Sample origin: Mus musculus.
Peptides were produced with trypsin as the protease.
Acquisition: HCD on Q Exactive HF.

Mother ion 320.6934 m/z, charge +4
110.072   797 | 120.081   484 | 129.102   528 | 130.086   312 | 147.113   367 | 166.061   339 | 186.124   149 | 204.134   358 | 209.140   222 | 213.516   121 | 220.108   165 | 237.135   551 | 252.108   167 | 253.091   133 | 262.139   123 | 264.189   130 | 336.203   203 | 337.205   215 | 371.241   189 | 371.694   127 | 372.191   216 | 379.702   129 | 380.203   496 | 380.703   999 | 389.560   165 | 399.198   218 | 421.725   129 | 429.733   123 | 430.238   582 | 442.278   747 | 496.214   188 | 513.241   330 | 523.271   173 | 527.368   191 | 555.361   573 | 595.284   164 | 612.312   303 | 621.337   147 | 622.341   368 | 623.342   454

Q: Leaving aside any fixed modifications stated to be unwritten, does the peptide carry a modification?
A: No reportable modification.

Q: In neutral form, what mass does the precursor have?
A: First m/z − 1.00728, then × 4: 1278.744 Da.

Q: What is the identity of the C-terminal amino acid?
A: K (lysine).

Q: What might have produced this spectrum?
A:
  LTRIAIVNHDK (confidence 0.99)

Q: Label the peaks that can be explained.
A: 147.113 y_1 | 262.139 y_2 | 399.198 y_3 | 513.241 y_4 | 612.312 y_5 | 389.560 y_10 3+ | 371.241 b_3 | 186.124 b_3 2+ | 555.361 b_5 | 129.102 y_1-H2O | 130.086 y_1-NH3 | 496.214 y_4-NH3 | 595.284 y_5-NH3 | 527.368 a_5 | 442.278 int. TRIA | 110.072 H immonium